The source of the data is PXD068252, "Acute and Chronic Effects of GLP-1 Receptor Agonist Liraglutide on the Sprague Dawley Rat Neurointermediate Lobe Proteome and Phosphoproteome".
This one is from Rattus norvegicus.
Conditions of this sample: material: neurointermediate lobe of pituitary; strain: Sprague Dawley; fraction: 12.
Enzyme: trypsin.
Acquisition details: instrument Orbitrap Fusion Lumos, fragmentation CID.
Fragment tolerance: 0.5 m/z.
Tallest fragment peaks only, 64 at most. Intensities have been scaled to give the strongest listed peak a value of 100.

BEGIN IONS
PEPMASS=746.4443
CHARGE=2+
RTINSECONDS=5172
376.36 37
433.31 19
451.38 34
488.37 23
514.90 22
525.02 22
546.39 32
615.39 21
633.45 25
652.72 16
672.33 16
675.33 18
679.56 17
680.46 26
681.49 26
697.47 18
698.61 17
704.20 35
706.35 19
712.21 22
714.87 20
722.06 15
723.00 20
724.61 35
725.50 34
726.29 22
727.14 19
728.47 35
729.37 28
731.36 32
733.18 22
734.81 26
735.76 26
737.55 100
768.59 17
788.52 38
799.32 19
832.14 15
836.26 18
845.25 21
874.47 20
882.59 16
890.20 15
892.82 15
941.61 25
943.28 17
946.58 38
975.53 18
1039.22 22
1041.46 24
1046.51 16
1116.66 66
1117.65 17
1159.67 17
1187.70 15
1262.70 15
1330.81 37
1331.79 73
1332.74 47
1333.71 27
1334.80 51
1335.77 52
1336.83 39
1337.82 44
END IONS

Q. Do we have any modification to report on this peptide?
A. Yes, this peptide carries a TMTpro tag on the N-terminus.

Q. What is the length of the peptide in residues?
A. Residue count: 13.

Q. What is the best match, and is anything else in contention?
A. [+304.2071]-AGLSAGLTALASR (very high)

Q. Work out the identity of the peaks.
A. 376.36 b1; 433.31 b2; 546.39 b3; 615.39 b4-18; 633.45 b4; 731.36 y7; 737.55 p-18^2; 788.52 y8; 874.47 b7; 946.58 y10; 975.53 b8; 1046.51 b9; 1116.66 y12; 1117.65 y12 13C; 1159.67 b10

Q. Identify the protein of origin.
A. Ankyrin repeat and sterile alpha motif domain containing 1A (Anks1a, A0A8I6AJG9), residues 562 to 574.